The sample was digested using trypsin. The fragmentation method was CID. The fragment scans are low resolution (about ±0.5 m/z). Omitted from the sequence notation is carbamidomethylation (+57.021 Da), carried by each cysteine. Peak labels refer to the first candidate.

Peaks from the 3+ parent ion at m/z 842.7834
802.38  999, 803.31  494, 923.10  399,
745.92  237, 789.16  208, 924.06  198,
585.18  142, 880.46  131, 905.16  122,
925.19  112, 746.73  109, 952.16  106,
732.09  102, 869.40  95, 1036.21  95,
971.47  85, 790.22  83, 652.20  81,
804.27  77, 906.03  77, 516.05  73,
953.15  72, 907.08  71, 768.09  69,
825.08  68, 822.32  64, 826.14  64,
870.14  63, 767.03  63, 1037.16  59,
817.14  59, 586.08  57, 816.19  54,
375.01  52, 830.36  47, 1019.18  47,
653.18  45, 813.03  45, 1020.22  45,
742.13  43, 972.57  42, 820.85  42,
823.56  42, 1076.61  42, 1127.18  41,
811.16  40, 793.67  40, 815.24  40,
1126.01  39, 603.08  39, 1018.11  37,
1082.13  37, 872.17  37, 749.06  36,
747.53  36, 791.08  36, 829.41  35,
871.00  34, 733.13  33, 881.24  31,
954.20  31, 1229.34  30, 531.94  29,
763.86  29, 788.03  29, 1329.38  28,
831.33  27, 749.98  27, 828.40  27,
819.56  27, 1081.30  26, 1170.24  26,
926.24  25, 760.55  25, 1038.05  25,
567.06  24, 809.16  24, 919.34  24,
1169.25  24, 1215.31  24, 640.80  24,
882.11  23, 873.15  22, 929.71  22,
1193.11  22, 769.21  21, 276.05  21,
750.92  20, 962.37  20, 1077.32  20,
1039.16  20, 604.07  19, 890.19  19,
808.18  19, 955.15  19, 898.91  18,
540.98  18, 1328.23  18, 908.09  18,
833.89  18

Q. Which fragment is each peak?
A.
* 375.01 = y3
* 585.18 = y5
* 732.09 = y6
* 789.16 = y7
* 952.16 = y8
* 745.92 = y13(2+)
* 802.38 = y14(2+)
* 880.46 = y16(2+)
* 767.03 = b7
* 923.10 = b9
* 1036.21 = b10
* 869.40 = b16(2+)
* 971.47 = b18(2+)
* 749.06 = b7-H2O
* 905.16 = b9-H2O
* 586.08 = y5 iso1
* 733.13 = y6 iso1
* 790.22 = y7 iso1
* 906.03 = b9-H2O iso1
* 924.06 = b9 iso1
* 953.15 = y8 iso1
* 1037.16 = b10 iso1

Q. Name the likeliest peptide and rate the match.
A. YSVCSAVGVLPLSLQYGFPIVEK, probability 0.99